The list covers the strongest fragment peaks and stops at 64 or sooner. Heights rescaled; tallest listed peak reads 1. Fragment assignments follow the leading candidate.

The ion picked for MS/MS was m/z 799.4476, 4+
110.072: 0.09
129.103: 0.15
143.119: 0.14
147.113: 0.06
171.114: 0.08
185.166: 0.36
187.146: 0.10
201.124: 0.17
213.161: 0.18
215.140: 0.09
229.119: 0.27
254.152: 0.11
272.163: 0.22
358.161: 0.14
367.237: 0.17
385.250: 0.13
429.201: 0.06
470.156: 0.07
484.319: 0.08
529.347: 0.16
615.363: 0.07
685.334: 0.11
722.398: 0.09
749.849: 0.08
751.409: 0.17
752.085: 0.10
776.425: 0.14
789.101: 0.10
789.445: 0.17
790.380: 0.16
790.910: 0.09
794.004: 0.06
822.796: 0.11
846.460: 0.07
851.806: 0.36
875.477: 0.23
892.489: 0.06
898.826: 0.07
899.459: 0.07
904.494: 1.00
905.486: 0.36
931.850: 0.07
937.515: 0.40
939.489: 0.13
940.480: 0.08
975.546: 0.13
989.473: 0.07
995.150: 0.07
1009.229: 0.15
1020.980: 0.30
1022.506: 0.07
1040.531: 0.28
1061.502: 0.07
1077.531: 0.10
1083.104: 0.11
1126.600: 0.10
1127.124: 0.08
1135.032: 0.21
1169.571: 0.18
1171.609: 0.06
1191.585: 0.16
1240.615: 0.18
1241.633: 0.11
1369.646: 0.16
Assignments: 615.363 y7, 1171.609 y13, 1083.104 y21++, 722.398 y21+++, 1126.600 y22++ +S, 751.409 y22+++, 789.101 y23+++ +L, 822.796 y24+++ +T, 851.806 y25+++ +S, 875.477 y26+++ +A, 904.494 y27+++ +S, 937.515 y28+++ +V, 171.114 b2 +GI, 272.163 b3 +T, 385.250 b4 +L, 484.319 b5 +V, 931.850 b28+++, 254.152 b3-H2O, 367.237 b4-H2O, 143.119 a2
Proposed sequence: GITLVSASTLSPELREQLKAGGNKEAAAAVGR, 90%
Molecular formula: C136H236N42O46
Matched intensity: 39%
Backbone bonds with an ion: 13 of 31
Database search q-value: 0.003
Protein: Large ribosomal subunit protein uL18 (rplR, A0A1M6G9C2)

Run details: Sample origin: Desulfofundulus sp. TPOSR. Sample details: strain: TPOSR (DSM 110707); genome: GCF_011393055.1; material: cells; treatment: lactate (20 mM) as electron donor; time: mid-exponential phase. Digestion was done with trypsin. Fragmentation: HCD; instrument: Orbitrap Exploris 480.